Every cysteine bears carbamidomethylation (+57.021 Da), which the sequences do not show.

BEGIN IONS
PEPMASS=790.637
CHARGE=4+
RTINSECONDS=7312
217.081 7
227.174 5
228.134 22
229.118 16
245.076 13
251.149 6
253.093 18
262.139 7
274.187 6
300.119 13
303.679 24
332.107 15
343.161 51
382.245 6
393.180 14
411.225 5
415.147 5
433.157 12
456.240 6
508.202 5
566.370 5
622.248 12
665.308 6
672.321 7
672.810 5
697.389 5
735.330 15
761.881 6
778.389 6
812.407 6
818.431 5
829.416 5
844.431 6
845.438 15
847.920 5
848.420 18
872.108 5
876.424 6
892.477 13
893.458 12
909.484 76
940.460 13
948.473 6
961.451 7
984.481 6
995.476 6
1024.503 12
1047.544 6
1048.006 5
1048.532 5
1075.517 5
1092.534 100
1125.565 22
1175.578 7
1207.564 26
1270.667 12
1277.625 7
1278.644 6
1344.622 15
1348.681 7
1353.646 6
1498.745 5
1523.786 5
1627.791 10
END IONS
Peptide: TSEDIEAFLRPDLSQLHDPFLLNDMDK (0.99)
Chemical formula: C139H215N35O47S
Intensity explained: 46%
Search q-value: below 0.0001
Organism: Streptococcus mutans
Fragment matches:
262.139 → y2
300.119 → b3-H2O
332.107 → internal-SED
343.161 → internal-LND
393.180 → y3
415.147 → b4-H2O
433.157 → b4
508.202 → y4
622.248 → y5
672.810 → y11++
735.330 → y6
848.420 → y7
872.108 → y22+++
893.458 → y15++
995.476 → y8
1075.517 → y9-NH3
1092.534 → y9
1125.565 → y19-NH3++
1207.564 → y10
1344.622 → y11

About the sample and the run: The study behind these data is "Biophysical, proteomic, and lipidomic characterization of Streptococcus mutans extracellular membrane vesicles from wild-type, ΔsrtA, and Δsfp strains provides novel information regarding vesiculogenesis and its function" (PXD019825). This sample is of Streptococcus mutans serotype C origin. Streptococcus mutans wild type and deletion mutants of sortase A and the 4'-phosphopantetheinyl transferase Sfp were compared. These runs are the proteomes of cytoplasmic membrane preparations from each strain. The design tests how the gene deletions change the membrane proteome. Enzyme: trypsin. Data were collected on Q Exactive HF.